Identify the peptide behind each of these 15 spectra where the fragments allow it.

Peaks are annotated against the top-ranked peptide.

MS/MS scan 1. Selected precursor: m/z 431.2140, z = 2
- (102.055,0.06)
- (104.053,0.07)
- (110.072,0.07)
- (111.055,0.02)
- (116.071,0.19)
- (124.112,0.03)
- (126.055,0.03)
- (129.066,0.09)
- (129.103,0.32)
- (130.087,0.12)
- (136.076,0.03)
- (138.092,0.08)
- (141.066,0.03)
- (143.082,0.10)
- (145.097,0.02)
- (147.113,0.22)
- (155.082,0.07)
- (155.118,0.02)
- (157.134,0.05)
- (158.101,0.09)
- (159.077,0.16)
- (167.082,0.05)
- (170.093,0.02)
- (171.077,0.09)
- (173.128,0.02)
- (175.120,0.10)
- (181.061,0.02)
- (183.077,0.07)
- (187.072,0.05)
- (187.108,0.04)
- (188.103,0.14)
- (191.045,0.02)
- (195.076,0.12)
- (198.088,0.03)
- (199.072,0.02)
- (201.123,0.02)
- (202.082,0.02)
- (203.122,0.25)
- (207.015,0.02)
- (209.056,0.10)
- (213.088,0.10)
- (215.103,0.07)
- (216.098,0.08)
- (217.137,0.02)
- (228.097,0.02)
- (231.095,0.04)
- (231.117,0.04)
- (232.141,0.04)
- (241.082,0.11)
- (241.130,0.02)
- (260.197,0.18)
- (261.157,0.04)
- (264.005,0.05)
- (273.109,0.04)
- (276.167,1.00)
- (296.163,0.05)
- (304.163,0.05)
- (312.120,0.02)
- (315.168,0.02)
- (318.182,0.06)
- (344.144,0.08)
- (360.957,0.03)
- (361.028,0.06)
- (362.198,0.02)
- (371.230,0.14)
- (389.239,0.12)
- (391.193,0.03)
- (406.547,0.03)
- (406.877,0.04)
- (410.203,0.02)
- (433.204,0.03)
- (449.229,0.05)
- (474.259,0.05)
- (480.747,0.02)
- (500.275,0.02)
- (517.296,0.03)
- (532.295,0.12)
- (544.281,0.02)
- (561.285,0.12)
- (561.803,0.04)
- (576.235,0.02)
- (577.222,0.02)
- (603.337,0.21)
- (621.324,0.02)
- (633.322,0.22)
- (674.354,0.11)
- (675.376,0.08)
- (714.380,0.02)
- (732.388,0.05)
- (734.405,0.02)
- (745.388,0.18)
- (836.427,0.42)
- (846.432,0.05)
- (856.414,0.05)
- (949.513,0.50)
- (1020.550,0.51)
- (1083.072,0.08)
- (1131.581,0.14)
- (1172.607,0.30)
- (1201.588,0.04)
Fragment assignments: 102.055 is a1; 129.103 is y1-H2O; 130.087 is y1-NH3; 147.113 is y1; 231.095 is a2; 241.082 is b2-H2O; 260.197 is y2; 312.120 is b3-H2O; 371.230 is y3-H2O; 389.239 is y3; 532.295 is y4; 603.337 is y5; 732.388 is y6
Peptide matches:
  EEAE[Methyl]ELK 90%

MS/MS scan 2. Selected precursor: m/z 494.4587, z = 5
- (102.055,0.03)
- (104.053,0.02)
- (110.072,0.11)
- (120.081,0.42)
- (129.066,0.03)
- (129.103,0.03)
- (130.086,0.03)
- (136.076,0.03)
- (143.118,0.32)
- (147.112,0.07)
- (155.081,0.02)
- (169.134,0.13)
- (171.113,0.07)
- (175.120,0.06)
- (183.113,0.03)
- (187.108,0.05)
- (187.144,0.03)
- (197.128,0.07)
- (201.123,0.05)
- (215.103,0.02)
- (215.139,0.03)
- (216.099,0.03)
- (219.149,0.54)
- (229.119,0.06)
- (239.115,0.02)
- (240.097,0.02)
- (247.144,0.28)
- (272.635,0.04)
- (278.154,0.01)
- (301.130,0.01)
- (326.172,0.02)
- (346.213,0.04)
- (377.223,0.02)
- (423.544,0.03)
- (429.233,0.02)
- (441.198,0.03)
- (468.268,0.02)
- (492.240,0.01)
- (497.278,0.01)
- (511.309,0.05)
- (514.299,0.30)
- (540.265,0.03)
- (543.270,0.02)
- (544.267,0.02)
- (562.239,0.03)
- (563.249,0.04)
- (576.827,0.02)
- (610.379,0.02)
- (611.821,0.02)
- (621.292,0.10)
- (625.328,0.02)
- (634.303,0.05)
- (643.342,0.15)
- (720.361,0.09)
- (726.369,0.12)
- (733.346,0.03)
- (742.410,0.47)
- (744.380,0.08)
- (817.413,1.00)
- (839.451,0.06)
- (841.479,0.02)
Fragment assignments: 102.055 is imm E; 175.120 is y1; 183.113 is b2-H2O; 201.123 is b2; 429.233 is b4; 544.267 is b5; 625.328 is b6-H2O; 643.342 is b6
Peptide matches:
  LSDLDVPWGAEVVLEGEIIAGER selected as M+1 30%

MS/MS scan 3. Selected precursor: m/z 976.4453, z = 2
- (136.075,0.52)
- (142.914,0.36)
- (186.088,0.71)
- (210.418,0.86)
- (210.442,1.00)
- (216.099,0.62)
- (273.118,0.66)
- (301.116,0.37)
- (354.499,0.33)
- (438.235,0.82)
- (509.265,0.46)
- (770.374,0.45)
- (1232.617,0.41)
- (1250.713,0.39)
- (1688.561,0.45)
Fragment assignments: 136.075 is imm Y; 186.088 is b3; 216.099 is internal-SQ; 273.118 is b4; 301.116 is internal-QGD; 438.235 is y4; 509.265 is y5; 770.374 is y7; 1232.617 is y11
Peptide matches:
  GGASQGDFYEGINFAGAYK 90%

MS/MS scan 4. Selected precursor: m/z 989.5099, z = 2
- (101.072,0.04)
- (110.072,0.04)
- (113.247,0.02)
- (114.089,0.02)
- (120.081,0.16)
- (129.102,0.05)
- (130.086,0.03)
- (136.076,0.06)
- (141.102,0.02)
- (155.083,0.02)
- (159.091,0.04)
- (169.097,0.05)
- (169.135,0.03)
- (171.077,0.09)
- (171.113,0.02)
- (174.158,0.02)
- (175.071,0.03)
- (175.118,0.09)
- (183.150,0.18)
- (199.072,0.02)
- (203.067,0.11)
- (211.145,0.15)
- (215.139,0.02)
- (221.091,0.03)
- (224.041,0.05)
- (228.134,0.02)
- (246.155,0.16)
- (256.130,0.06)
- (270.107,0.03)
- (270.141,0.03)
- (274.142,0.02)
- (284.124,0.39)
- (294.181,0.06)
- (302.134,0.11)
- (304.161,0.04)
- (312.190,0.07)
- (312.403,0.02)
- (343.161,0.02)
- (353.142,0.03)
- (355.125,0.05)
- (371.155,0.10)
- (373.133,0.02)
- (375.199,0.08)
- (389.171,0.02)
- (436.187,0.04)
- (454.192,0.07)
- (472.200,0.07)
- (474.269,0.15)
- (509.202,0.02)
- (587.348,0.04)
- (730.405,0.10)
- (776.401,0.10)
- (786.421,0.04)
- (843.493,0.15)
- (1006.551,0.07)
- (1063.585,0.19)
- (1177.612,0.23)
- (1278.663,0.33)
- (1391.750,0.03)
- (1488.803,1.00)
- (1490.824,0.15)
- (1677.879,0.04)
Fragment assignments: 136.076 is imm Y; 175.071 is a2; 175.118 is y1; 183.150 is internal-PL-CO; 203.067 is b2; 211.145 is internal-PL; 215.139 is internal-LT; 221.091 is internal-GY; 246.155 is y2; 274.142 is a3; 284.124 is b3-H2O; 294.181 is internal-TPL-H2O; 302.134 is b3; 312.190 is internal-TPL; 371.155 is b4-H2O; 375.199 is y3; 389.171 is b4; 472.200 is b5-H2O; 474.269 is y4; 587.348 is y5; 730.405 is y6; 786.421 is y14-H2O²⁺; 843.493 is y7; 1006.551 is y8; 1063.585 is y9; 1177.612 is y10; 1278.663 is y11; 1391.750 is y12; 1488.803 is y13
Peptide matches:
  DSVSTPLTNGYIE[Methyl]IVEAR 90%

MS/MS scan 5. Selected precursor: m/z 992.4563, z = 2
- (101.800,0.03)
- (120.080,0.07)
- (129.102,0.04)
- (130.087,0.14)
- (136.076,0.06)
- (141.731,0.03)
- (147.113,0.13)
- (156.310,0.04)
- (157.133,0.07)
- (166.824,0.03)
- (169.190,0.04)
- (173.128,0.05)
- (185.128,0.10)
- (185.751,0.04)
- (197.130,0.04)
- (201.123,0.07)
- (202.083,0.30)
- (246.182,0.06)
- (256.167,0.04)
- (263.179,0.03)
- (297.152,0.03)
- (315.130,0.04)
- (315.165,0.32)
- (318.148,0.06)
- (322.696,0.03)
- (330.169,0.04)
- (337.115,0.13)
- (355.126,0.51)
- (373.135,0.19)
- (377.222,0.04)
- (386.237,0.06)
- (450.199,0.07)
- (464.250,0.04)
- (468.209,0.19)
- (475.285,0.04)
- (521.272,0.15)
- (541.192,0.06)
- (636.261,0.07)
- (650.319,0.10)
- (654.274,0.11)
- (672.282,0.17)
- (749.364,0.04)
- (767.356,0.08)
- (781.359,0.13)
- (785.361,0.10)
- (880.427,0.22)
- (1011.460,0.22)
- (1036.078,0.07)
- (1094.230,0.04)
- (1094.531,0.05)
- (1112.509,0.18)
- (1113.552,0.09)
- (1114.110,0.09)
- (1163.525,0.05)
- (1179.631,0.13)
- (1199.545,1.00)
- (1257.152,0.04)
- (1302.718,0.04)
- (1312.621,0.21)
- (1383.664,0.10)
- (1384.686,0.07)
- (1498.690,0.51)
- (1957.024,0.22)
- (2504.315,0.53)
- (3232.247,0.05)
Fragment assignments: 129.102 is y1-H2O; 130.087 is y1-NH3; 147.113 is y1; 157.133 is internal-AL-CO; 173.128 is internal-LS-CO; 185.128 is internal-AL; 201.123 is internal-LS; 246.182 is y2; 318.148 is internal-SMV; 355.126 is b4-H2O; 373.135 is b4; 377.222 is y3; 464.250 is y4; 468.209 is b5-H2O; 521.272 is y5; 650.319 is y6; 654.274 is b7-H2O; 672.282 is b7; 767.356 is b8-H2O; 781.359 is y7; 785.361 is b8; 880.427 is y8; 1011.460 is y9; 1112.509 is y10; 1199.545 is y11; 1312.621 is y12; 1383.664 is y13; 1498.690 is y14
Peptide matches:
  N[Ammonia-loss]SSTIDALSTMVMEGSMVK 30%

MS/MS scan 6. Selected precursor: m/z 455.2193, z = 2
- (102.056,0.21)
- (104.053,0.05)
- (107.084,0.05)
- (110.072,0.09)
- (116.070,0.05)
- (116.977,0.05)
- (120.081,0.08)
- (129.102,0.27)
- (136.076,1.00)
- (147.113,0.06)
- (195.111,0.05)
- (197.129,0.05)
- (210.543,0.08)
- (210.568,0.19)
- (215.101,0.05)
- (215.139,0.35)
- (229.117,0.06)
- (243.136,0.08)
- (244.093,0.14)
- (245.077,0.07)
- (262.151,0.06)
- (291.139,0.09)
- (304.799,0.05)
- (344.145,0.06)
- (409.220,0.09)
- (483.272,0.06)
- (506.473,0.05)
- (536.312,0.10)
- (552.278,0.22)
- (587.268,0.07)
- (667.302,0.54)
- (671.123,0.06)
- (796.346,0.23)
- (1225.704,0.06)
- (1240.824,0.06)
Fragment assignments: 102.056 is imm E; 120.081 is imm F; 215.139 is a2; 243.136 is b2; 262.151 is y2; 409.220 is y3; 552.278 is y4; 667.302 is y5; 796.346 is y6
Peptide matches:
  IEDE[Methyl]FSR 90%

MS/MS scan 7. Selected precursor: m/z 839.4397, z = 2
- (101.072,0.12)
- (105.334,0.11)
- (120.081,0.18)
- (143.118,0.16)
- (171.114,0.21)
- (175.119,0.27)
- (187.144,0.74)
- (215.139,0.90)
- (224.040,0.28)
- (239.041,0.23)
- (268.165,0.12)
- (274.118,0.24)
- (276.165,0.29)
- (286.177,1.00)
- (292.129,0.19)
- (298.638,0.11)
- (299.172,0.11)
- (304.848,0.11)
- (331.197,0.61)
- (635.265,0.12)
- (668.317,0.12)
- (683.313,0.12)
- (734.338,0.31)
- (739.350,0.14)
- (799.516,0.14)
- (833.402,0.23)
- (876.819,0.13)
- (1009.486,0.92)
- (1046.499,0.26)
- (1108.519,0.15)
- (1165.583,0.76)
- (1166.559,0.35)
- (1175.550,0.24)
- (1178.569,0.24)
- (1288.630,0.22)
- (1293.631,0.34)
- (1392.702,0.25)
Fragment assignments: 101.072 is imm Q; 143.118 is internal-AV-CO; 171.114 is internal-AV; 175.119 is y1; 187.144 is a2; 215.139 is b2; 268.165 is b3-H2O; 286.177 is b3; 299.172 is internal-AVQ; 668.317 is y5; 739.350 is y6; 1009.486 is y9; 1165.583 is y11; 1293.631 is y12; 1392.702 is y13
Peptide matches:
  TIAVQGVGNVAYNLCR 90%

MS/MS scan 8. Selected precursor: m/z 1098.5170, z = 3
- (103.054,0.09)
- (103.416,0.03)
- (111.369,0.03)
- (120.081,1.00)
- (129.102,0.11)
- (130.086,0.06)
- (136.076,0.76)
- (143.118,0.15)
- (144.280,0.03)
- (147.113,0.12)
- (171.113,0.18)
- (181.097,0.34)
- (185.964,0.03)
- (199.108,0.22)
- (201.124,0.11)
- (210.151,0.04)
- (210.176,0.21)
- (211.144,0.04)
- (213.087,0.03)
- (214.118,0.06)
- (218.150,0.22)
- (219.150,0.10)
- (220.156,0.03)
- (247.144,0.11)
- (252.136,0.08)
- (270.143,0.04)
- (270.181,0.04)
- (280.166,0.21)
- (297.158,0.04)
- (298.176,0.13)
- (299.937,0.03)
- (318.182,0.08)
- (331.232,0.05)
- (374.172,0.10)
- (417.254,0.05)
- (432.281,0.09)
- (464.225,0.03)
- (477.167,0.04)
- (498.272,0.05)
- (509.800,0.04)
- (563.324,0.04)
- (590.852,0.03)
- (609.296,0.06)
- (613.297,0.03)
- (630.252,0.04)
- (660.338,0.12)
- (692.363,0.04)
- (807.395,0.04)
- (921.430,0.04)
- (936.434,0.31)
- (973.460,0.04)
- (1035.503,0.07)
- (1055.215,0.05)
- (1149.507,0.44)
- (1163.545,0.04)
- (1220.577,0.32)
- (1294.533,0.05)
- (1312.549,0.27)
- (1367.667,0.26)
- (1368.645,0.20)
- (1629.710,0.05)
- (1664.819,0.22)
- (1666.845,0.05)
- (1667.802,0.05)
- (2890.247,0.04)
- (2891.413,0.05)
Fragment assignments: 120.081 is imm F; 129.102 is y1-H2O; 130.086 is y1-NH3; 136.076 is imm Y; 143.118 is a2; 147.113 is y1; 171.113 is b2; 181.097 is internal-PT-H2O; 199.108 is internal-PT; 201.124 is y2-NH3; 214.118 is internal-NV; 218.150 is y2; 219.150 is internal-FV-CO; 220.156 is internal-FV-CO+i; 247.144 is internal-FV; 252.136 is internal-APT-H2O; 270.143 is internal-APT; 280.166 is internal-PTV-H2O; 298.176 is internal-PTV; 318.182 is internal-FVA; 331.232 is y3; 374.172 is internal-PFE; 432.281 is y4; 477.167 is internal-DEMT; 563.324 is y5; 692.363 is y6; 807.395 is y7; 936.434 is y8; 1035.503 is y9; 1220.577 is y11; 1664.819 is y15
Peptide matches:
  AVTGGSC[+71.0371]PFEAGYFVAPTVFANVEDEMTIAK selected as M+1 90%

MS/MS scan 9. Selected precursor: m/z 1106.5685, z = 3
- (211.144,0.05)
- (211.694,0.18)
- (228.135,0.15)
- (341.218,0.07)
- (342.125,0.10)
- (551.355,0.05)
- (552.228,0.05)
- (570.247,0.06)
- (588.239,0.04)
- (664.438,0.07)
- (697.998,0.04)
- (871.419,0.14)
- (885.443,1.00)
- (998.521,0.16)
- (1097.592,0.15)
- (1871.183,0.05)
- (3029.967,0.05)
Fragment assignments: no assignments
Peptide matches: no peptide assigned

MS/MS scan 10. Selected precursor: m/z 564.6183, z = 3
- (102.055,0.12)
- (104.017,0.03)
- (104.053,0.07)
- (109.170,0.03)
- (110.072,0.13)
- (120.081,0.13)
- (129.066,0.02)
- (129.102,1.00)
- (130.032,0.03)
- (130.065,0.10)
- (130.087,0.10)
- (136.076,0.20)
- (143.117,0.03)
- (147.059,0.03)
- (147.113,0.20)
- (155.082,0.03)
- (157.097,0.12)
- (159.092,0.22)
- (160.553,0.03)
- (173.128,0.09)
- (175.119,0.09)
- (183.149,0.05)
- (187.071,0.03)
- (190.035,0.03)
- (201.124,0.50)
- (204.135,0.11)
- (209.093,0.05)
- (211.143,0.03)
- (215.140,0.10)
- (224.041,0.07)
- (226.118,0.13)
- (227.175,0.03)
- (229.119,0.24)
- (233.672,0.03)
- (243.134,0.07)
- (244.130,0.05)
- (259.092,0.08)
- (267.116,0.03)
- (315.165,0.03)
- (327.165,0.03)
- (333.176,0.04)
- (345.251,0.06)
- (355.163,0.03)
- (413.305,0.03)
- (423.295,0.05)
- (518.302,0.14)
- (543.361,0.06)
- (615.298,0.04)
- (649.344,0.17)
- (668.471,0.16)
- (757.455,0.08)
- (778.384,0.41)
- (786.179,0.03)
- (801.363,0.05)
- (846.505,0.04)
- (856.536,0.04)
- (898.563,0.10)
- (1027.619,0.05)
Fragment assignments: 102.055 is imm E; 104.053 is imm M; 129.102 is y1-H2O; 130.087 is y1-NH3; 147.113 is y1; 159.092 is imm W; 226.118 is b2-H2O; 244.130 is b2; 518.302 is y4; 615.298 is b5; 649.344 is y5; 778.384 is y6
Peptide matches:
  DKLEEWIEMSNR[Methyl]K 85%

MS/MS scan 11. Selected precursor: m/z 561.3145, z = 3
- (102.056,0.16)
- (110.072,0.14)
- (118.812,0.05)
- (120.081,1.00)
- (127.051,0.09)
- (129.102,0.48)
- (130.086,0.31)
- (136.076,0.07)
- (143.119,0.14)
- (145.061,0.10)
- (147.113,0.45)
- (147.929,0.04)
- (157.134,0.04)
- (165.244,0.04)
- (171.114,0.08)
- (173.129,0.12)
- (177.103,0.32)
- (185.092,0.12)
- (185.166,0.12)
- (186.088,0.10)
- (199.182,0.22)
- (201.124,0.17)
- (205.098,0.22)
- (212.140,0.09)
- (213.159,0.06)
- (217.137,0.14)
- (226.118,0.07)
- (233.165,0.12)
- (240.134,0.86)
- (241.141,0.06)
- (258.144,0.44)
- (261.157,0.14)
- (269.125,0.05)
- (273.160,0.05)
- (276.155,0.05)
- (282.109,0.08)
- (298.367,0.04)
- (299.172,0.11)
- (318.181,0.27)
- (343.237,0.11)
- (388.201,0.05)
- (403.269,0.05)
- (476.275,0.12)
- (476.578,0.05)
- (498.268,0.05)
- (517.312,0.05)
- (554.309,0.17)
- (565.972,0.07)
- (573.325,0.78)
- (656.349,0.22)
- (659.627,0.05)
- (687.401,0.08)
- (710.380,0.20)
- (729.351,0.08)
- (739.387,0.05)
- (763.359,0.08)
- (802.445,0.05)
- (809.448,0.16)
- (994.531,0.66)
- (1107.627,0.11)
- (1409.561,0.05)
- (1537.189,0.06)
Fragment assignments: 102.056 is imm E; 110.072 is imm H; 120.081 is imm F; 127.051 is b2-H2O; 129.102 is y1-H2O; 130.086 is y1-NH3; 143.119 is internal-IG-CO; 145.061 is b2; 147.113 is y1; 171.114 is internal-IG; 173.129 is internal-SL-CO; 177.103 is internal-GF-CO; 185.092 is internal-PS; 186.088 is internal-GQ; 201.124 is internal-SL; 205.098 is internal-GF; 233.165 is internal-FI-CO; 240.134 is b3-H2O; 258.144 is b3; 261.157 is internal-FI; 276.155 is y2; 299.172 is internal-IGQ; 318.181 is internal-IGF; 476.275 is y4; 554.309 is y10²⁺; 573.325 is y5; 656.349 is y12²⁺; 710.380 is y6; 809.448 is y7; 994.531 is y9; 1107.627 is y10
Peptide matches:
  GSLIGFIGQVHPSLEK 99%

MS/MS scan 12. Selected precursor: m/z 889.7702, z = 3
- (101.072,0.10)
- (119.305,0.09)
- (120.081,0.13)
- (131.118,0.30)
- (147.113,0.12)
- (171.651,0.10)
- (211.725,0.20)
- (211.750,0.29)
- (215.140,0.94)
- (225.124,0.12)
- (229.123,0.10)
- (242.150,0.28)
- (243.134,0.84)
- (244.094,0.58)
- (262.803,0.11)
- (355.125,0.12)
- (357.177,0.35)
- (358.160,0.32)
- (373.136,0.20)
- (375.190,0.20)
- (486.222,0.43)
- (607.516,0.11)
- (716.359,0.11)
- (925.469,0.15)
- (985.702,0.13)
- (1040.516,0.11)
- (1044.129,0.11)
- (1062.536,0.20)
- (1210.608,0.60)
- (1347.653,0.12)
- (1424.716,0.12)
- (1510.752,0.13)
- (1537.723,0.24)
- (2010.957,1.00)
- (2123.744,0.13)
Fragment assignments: 120.081 is imm F; 147.113 is y1; 244.094 is b3; 355.125 is b4-H2O; 373.136 is b4; 486.222 is b5
Peptide matches:
  GDAEIINAFKSDFSSTFSKVYPDK selected as M+1 55%

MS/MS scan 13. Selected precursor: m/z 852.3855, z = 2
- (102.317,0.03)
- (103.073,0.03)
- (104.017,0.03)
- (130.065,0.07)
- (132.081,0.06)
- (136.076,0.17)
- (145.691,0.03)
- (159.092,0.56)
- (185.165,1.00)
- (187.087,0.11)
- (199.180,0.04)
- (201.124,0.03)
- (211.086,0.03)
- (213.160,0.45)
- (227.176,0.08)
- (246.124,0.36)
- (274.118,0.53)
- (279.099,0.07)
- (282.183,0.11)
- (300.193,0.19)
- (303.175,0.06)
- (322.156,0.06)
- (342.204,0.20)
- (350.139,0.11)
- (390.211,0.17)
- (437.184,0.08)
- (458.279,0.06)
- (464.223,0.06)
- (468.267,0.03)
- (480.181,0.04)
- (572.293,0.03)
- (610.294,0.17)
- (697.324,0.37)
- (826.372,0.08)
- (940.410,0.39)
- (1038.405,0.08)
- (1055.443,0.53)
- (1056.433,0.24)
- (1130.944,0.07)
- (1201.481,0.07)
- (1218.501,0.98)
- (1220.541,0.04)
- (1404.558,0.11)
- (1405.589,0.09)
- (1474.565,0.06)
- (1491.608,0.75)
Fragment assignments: 136.076 is imm Y; 159.092 is imm W; 185.165 is a2; 201.124 is internal-IS; 213.160 is b2; 246.124 is internal-SW-CO; 274.118 is internal-SW; 279.099 is internal-YD; 282.183 is b3-H2O; 300.193 is b3; 303.175 is y2; 390.211 is y3; 437.184 is internal-SWY; 468.267 is b4-H2O; 610.294 is y5; 697.324 is y6; 826.372 is y7; 940.410 is y8; 1038.405 is y9-NH3; 1055.443 is y9; 1201.481 is y10-NH3; 1218.501 is y10; 1404.558 is y11; 1474.565 is y12-NH3; 1491.608 is y12
Peptide matches:
  VISWYDNESGYSNR[Methyl] 85%

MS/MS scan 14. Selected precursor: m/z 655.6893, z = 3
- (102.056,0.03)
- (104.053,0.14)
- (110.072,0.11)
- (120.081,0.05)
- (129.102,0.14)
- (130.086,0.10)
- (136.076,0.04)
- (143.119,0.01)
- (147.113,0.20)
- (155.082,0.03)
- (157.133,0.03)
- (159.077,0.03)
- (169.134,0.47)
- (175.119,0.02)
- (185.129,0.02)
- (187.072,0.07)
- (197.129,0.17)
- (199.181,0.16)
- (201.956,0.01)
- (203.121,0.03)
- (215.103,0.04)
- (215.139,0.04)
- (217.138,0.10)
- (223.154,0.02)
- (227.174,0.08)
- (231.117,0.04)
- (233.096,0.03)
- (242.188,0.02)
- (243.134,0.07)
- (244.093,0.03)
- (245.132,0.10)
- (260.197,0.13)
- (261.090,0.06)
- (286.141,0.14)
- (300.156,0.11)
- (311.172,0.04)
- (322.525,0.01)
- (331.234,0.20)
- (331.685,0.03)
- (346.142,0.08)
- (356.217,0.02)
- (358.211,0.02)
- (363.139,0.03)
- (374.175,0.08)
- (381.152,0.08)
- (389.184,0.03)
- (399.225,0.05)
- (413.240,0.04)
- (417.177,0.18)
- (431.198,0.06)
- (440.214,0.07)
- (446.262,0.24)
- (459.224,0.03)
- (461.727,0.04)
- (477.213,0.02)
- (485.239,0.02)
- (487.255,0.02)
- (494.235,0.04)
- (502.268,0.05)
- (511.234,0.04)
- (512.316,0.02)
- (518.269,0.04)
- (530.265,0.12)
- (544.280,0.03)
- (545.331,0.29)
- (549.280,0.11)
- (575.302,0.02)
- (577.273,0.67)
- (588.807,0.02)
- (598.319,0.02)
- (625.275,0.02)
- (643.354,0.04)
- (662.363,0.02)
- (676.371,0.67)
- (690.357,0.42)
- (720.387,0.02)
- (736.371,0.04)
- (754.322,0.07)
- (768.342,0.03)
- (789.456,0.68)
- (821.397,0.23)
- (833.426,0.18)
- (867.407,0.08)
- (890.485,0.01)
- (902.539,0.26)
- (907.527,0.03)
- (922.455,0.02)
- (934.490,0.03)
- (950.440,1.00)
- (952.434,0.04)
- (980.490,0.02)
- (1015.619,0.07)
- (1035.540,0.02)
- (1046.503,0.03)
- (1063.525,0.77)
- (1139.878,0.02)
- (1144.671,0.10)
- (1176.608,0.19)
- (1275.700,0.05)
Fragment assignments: 102.056 is imm E; 104.053 is imm M; 110.072 is imm H; 129.102 is y1-H2O; 130.086 is y1-NH3; 147.113 is y1; 157.133 is internal-AL-CO; 159.077 is internal-DA-CO; 169.134 is a2; 185.129 is internal-AL; 187.072 is internal-DA; 197.129 is b2; 199.181 is internal-LL-CO; 203.121 is internal-MV-CO; 215.103 is internal-VD; 215.139 is internal-EL-CO; 217.138 is internal-IM-CO; 227.174 is internal-LL; 231.117 is internal-MV; 233.096 is internal-ME-CO; 242.188 is y2-H2O; 243.134 is internal-EL; 244.093 is internal-NE; 245.132 is internal-IM; 260.197 is y2; 261.090 is internal-ME; 286.141 is internal-VDA; 300.156 is internal-DAL; 311.172 is b3; 331.234 is y3; 346.142 is internal-MVD; 356.217 is internal-ELL; 363.139 is internal-NEH-H2O; 374.175 is internal-IME; 381.152 is internal-NEH; 399.225 is internal-VDAL; 440.214 is b4; 446.262 is y4; 459.224 is internal-IMVD; 494.235 is internal-NEHI; 511.234 is internal-EHIM; 545.331 is y5; 549.280 is a5; 577.273 is b5; 588.807 is b10²⁺; 662.363 is a6; 676.371 is y6; 690.357 is b6; 789.456 is y7; 821.397 is b7; 902.539 is y8; 950.440 is b8; 1015.619 is y9; 1046.503 is b9-NH3; 1063.525 is b9; 1144.671 is y10; 1176.608 is b10; 1275.700 is y11
Peptide matches:
  PVNEHIMELLIMVDALK 99%

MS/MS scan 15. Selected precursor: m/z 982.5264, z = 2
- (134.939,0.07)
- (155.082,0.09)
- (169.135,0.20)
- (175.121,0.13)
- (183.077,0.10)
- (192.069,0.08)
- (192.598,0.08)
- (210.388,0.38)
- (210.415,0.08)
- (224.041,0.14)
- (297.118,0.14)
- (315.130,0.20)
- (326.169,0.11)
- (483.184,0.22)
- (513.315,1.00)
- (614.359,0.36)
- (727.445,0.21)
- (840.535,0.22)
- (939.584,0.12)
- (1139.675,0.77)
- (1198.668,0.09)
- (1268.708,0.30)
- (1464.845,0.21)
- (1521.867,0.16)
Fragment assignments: 155.082 is internal-GP; 175.121 is y1; 183.077 is b2-NH3; 297.118 is b3-H2O; 315.130 is b3; 326.169 is internal-PVE; 483.184 is b5-NH3; 513.315 is y4; 614.359 is y5; 727.445 is y6; 840.535 is y7; 939.584 is y8; 1139.675 is y10; 1268.708 is y11; 1464.845 is y13; 1521.867 is y14
Peptide matches:
  QADQGPVEGE[Methyl]VILTPIQR 85%

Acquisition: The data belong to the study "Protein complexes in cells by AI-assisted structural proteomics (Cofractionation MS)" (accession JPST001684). Taxonomy: Bacillus subtilis subsp. subtilis str. 168. Cleaved with trypsin. Recorded on Q Exactive.